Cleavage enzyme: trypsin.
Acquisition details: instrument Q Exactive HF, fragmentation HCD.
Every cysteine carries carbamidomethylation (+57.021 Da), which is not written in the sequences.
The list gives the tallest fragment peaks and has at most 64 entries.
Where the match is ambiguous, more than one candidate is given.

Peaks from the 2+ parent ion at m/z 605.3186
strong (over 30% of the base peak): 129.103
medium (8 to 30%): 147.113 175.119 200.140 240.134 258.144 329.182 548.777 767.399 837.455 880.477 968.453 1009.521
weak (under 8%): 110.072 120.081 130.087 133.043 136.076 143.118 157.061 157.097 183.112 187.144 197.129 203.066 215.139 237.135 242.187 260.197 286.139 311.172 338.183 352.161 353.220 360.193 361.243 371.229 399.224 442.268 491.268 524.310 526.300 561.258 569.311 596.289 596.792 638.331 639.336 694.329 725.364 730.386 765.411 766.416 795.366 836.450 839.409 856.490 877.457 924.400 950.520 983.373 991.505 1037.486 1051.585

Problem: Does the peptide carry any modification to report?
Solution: Nope.

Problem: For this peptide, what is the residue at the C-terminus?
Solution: Lysine (K).

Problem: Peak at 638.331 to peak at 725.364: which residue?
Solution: The difference is 87.033, which corresponds to serine (S), residue mass 87.032.

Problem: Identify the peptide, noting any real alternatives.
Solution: LKENSFCALK, probability 99%

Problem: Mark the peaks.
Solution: 129.103 [y1-H2O] | 968.453 [y8] | 147.113 [y1] | 548.777 [y9++] | 130.087 [y1-NH3] | 839.409 [y7] | 242.187 [b2] | 371.229 [b3] | 260.197 [y2] | 120.081 [F immonium] | 353.220 [b3-H2O] | 360.193 [b6++] | 725.364 [y6] | 491.268 [y4] | 133.043 [C(cam) immonium] | 638.331 [y5]
Further peaks fit a co-eluting peptide: AKEIGADYTLK (2+, m/z 604.83): 200.140 [b2] | 329.182 [b3] | 361.243 [y3] | 442.268 [b4] | 524.310 [y4] | 639.336 [y5] | 767.399 [y7] | 880.477 [y8] | 1009.521 [y9]